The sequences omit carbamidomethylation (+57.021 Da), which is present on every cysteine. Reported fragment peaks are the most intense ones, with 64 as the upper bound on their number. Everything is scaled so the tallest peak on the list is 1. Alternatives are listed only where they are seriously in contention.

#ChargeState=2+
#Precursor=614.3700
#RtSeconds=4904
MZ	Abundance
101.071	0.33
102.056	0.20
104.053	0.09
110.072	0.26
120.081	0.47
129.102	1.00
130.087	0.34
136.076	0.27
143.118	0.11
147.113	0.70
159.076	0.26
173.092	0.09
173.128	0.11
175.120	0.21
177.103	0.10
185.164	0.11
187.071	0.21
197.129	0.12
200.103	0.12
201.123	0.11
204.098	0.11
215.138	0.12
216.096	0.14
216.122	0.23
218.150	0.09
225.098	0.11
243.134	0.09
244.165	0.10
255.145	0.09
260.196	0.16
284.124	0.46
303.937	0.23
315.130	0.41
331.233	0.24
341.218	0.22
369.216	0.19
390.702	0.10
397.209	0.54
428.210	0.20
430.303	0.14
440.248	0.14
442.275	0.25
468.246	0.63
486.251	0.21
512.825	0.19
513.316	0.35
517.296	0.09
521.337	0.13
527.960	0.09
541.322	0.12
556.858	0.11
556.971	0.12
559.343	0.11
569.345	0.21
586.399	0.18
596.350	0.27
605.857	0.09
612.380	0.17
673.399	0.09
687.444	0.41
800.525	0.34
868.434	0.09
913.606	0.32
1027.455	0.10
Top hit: DAQLIKELGLK, probability 0.99
Mods: none
Monoisotopic mass: 1226.7234 Da
Matched intensity: 41%
Cleavages seen: 9 of 10
Labelled peaks:
101.071 imm. Q
102.056 imm. E
129.102 y1-H2O
130.087 y1-NH3
147.113 y1
159.076 a2
187.071 b2
260.196 y2
315.130 b3
428.210 b4
430.303 y4
512.825 y9-NH3++
521.337 y9++
541.322 b10++
556.858 y10++
559.343 y5
605.857 precursor-NH3++
687.444 y6
800.525 y7
913.606 y8

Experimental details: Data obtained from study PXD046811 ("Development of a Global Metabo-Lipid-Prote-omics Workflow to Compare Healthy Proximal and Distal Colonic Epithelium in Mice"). The sample originates from Mus musculus. The sample: genotype: wild type; health: healthy. The protease used was trypsin. MS2 spectra: HCD, acquired on Q Exactive HF-X.